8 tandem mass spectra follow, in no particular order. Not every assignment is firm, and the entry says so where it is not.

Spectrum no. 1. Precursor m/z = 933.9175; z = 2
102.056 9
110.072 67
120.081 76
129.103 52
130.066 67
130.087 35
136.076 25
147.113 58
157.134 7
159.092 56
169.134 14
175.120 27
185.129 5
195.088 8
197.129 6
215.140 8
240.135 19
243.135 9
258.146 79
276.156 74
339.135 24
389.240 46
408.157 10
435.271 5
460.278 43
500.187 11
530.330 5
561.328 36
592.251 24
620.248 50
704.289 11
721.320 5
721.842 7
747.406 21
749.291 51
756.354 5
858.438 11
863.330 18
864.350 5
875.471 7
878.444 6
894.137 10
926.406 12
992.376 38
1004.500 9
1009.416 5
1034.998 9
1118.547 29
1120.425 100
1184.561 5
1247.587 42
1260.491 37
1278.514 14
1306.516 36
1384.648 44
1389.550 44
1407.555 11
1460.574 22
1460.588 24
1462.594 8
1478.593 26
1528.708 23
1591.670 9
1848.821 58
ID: [Formyl]-YFSGHENEQWTAIEK [80%]
Marked peaks:
147.113  y1
276.156  y2
389.240  y3
460.278  y4
561.328  y5
747.406  y6
875.471  y7
1004.500  y8
1118.547  y9
1247.587  y10
1384.648  y11
1528.708  y13
339.135  b2
620.248  b5
749.291  b6
863.330  b7
992.376  b8
1120.425  b9
1306.516  b10
1407.555  b11
704.289  b11++
1478.593  b12
1591.670  b13
129.103  y1-H2O
130.087  y1-NH3
258.146  y2-H2O
858.438  y7-NH3
756.354  y13-NH3++
408.157  b3-H2O
1389.550  b11-H2O
1460.588  b12-H2O
592.251  a5
1278.514  a10
157.134  internal-AI-CO
185.129  internal-AI
195.088  internal-GH
215.140  internal-IE-CO
243.135  internal-IE
102.056  imm. E
110.072  imm. H
120.081  imm. F
136.076  imm. Y
159.092  imm. W

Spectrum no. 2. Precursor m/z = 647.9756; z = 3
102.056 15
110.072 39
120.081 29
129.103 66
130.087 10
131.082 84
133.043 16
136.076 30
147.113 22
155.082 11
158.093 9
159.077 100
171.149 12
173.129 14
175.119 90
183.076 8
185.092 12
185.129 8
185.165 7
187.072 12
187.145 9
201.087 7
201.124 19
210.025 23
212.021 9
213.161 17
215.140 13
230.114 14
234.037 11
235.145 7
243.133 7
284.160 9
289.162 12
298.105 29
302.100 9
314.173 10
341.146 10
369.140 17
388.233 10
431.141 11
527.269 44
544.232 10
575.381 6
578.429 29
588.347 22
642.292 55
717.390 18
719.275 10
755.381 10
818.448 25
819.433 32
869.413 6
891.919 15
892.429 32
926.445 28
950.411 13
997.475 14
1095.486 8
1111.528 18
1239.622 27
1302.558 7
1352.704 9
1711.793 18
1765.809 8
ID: SAADDEIKNAGNLDSQHR isolated at M+1 [99%]
Matched intensity: 52%
From protein: Uncharacterized protein (Tb07.22O10.380, Q57XN5)
Marked peaks:
175.119  y1
527.269  y4
642.292  y5
755.381  y6
869.413  y7
926.445  y8
997.475  y9
1111.528  y10
1239.622  y11
1352.704  y12
1711.793  y15
891.919  y16++
159.077  b2
230.114  b3
158.093  y1-NH3
1765.809  y16-NH3
131.082  a2
187.072  internal-AD
215.140  internal-EI-CO
243.133  internal-EI
302.100  internal-ADD
431.141  internal-ADDE
102.056  imm. E
110.072  imm. H
892.429  y16++ 13C

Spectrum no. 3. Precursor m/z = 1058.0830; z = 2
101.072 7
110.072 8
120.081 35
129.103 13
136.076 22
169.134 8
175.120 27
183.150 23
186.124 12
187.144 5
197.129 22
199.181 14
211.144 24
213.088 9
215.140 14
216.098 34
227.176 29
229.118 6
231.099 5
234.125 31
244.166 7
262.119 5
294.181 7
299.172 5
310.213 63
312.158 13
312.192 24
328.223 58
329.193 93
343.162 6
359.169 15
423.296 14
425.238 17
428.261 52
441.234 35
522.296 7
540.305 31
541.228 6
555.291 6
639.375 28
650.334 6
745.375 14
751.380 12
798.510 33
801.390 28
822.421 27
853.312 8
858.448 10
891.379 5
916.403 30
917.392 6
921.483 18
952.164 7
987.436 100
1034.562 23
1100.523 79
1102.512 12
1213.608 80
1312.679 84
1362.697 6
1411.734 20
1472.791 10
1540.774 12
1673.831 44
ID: LLTLPDVNDVLVATSTDVTK isolated at M+1 [90%]
Matched intensity: 25%
Marked peaks:
650.334  y6
751.380  y7
822.421  y8
921.483  y9
1034.562  y10
1362.697  y13
1673.831  y16
227.176  b2
328.223  b3
129.103  y1-H2O
310.213  b3-H2O
423.296  b4-H2O
199.181  a2
294.181  internal-TLP-H2O
312.192  internal-TLP
425.238  internal-LPDV

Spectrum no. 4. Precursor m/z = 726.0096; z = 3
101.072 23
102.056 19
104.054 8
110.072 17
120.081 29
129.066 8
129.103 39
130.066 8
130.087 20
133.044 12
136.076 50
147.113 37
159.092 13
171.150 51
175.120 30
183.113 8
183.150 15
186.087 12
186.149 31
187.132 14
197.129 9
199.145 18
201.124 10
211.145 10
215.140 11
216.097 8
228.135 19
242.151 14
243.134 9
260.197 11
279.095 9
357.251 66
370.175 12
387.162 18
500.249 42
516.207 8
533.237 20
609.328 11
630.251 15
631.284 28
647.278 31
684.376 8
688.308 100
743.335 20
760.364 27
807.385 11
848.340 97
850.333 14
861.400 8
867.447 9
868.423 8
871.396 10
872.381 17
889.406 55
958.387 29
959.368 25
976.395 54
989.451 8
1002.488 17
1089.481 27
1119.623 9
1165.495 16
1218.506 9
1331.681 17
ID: VVPGTNYNLEIQC[Carbamidomethyl]GMID[Dehydrated]DR [45%] / VVPGTNYNLEIQC[Carbamidomethyl]GMIDD[Dehydrated]R [45%]
Localization is not certain.
From protein: Sodium stibogluconate resistance protein (Tb07.27E10.660, Q57ZF5)
Marked peaks for the first candidate:
175.120  y1
387.162  y3
500.249  y4
631.284  y5
688.308  y6
848.340  y7
976.395  y8
1089.481  y9
1218.506  y10
989.451  y17++
199.145  b2
958.387  y8-H2O
959.368  y8-NH3
171.150  a2
197.129  internal-VP
215.140  internal-LE-CO
216.097  internal-TN
228.135  internal-NL
242.151  internal-IQ
243.134  internal-LE
370.175  internal-PGTN
533.237  internal-PGTNY
647.278  internal-PGTNYN
101.072  imm. Q
102.056  imm. E
104.054  imm. M
133.044  imm. C(cam)
136.076  imm. Y

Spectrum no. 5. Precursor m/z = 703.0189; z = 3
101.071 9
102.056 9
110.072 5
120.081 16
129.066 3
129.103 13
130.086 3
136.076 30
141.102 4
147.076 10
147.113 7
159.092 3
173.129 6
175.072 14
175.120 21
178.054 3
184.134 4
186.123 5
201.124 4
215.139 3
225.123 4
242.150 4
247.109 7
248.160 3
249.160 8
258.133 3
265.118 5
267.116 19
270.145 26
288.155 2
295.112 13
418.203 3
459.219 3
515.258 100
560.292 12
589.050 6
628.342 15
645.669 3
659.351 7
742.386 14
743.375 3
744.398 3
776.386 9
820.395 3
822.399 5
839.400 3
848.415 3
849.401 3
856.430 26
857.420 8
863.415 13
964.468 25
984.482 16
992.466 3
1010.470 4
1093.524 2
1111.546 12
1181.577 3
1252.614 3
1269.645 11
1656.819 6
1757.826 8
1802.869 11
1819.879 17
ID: SSIYDSK[Carbamidomethyl]ATLQNNLPNER [70%] / SSIYD[Carbamidomethyl]SKATLQNNLPNER [5%]
Localization is not certain.
Marked peaks for the first candidate:
175.120  y1
418.203  y3
515.258  y4
258.133  y4++
628.342  y5
742.386  y6
856.430  y7
984.482  y8
1269.645  y11
1656.819  y14
1819.879  y15
175.072  b2
288.155  b3
1010.470  b9
839.400  y7-NH3
1181.577  y10-NH3
1252.614  y11-NH3
1802.869  y15-NH3
270.145  b3-H2O
820.395  b7-H2O
992.466  b9-H2O
147.076  a2
173.129  internal-SI-CO
201.124  internal-SI
215.139  internal-TL
242.150  internal-LQ
459.219  internal-DSK[Carbamidomethyl]A
101.071  imm. Q
102.056  imm. E
136.076  imm. Y

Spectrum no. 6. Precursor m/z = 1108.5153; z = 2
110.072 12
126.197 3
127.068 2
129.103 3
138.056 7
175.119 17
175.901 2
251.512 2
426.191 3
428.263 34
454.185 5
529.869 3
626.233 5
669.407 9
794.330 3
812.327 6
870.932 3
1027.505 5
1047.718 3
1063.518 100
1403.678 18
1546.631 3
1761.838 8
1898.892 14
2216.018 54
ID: GMQHGDSVTFQGEGDQIPGVR isolated at M+1 [90%]
Matched intensity: 44%
From protein: Chaperone protein DnaJ, putative (30J2.30, Q585V4)
Marked peaks:
175.119  y1
428.263  y4
669.407  y6
1027.505  y10
1403.678  y13
1761.838  y17
1898.892  y18
454.185  b4
626.233  b6
812.327  b8
1546.631  b15
794.330  b8-H2O
426.191  a4
110.072  imm. H

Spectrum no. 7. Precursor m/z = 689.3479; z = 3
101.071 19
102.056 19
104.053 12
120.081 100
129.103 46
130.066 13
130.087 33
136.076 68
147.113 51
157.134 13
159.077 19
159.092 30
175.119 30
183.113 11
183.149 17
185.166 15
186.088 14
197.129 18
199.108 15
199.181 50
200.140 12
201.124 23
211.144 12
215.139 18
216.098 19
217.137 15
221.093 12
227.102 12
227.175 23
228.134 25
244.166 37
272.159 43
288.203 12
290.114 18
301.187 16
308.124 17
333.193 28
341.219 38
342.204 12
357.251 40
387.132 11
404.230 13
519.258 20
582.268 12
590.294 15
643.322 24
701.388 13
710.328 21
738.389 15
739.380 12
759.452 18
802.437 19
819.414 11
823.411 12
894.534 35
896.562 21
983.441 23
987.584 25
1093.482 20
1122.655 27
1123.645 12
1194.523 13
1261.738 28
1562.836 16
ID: SQSVEGAMYAFPTIELPPK isolated at M+1 [60%]
Marked peaks:
147.113  y1
244.166  y2
341.219  y3
894.534  y8
216.098  b2
129.103  y1-H2O
130.087  y1-NH3
101.071  imm. Q
102.056  imm. E
104.053  imm. M
120.081  imm. F
136.076  imm. Y

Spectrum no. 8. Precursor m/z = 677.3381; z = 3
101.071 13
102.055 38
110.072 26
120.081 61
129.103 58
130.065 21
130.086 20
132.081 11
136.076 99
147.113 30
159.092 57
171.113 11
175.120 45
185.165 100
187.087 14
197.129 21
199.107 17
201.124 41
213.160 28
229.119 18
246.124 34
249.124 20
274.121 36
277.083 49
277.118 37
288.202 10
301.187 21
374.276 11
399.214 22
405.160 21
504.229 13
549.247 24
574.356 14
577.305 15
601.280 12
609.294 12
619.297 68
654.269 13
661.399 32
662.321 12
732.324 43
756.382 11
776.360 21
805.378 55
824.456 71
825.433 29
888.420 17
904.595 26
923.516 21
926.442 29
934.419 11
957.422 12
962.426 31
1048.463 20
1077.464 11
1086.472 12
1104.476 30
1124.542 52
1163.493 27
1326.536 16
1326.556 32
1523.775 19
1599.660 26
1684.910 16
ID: VPFC[Carbamidomethyl]PMVGSEVYSAEVKK isolated at M+3 [98%]
Matched intensity: 36%
From protein: RuvB-like helicase (Tb04.2L9.390, Q581V4)
Marked peaks:
147.113  y1
374.276  y3
574.356  y5
661.399  y6
824.456  y7
923.516  y8
1523.775  y14
197.129  b2
504.229  b4
601.280  b5
732.324  b6
888.420  b8
1104.476  b10
129.103  y1-H2O
130.086  y1-NH3
957.422  b9-H2O
1086.472  b10-H2O
405.160  internal-PFC[Carbamidomethyl]
102.055  imm. E
120.081  imm. F
136.076  imm. Y

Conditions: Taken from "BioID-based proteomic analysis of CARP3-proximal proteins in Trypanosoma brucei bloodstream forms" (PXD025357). The biological source of the sample is Trypanosoma brucei. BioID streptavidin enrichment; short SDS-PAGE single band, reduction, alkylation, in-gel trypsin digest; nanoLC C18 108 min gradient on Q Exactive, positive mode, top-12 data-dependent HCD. For digestion, trypsin was used. Spectra from Q Exactive. Fragments with a clear isotope pattern were recalculated as singly charged ions.